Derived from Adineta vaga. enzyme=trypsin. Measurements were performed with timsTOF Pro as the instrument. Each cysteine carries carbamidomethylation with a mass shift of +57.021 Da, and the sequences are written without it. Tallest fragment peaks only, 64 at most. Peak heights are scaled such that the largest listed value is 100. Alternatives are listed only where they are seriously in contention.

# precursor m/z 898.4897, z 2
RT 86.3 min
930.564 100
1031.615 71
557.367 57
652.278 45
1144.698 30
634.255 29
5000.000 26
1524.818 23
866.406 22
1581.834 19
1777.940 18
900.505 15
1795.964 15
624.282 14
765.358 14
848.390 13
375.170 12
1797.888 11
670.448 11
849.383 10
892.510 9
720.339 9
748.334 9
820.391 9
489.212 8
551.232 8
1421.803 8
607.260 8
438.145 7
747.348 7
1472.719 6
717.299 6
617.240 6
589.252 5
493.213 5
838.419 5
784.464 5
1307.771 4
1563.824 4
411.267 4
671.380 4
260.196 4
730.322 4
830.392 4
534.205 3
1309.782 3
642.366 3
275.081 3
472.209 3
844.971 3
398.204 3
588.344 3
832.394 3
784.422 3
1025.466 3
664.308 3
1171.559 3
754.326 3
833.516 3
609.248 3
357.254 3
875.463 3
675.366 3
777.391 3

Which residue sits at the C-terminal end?
Lysine [K].

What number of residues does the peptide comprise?
Residues: 15.

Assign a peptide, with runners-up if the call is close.
* TLCNYLTPYLPSIIK (firm, 99%)

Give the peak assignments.
y8 930.564; y9 1031.615; y5 557.367; b5 652.278; y10 1144.698; b7 866.406; y13 1581.834; prec 1795.964; a5 624.282; b6 765.358; b7-H2O 848.390; b3 375.170; y6 670.448; b7-NH3 849.383; b6-NH3 748.334; b4 489.212; int(LCNY) 551.232; y12 1421.803; int(CNY) 438.145; b6-H2O 747.348; y11 1307.771; y13-H2O 1563.824; int(PYLPSI) 671.380; y2 260.196; int(CN) 275.081; y7 833.516

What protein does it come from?
HEAT repeat-containing protein 1 (EDS130_LOCUS11113, A0A815ASR1, Adineta ricciae), residues 82 to 96; number of other genes with the same peptide: 6.